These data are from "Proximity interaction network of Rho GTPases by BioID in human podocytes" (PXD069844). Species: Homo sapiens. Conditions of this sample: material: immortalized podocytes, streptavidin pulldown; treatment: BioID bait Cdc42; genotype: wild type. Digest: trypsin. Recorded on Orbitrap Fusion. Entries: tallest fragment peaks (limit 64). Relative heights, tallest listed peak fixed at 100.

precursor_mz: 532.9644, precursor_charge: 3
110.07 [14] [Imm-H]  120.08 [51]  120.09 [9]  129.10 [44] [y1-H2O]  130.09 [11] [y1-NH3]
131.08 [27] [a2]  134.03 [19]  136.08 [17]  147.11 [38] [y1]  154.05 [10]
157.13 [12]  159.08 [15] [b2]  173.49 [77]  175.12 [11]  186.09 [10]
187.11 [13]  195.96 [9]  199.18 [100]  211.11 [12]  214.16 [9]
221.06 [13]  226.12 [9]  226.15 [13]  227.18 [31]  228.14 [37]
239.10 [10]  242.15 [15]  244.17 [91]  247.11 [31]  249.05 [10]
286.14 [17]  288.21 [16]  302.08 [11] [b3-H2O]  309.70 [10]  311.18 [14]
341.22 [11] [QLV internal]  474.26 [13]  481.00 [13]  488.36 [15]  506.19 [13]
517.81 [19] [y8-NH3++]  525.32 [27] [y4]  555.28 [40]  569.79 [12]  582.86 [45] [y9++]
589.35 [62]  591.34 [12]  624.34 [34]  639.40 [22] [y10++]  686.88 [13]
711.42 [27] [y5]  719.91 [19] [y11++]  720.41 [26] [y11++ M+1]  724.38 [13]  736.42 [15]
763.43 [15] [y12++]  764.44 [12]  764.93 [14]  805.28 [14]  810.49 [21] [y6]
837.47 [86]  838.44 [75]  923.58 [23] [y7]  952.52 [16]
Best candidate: ASC(cm)ILQLVK(cm)HIQK (likely)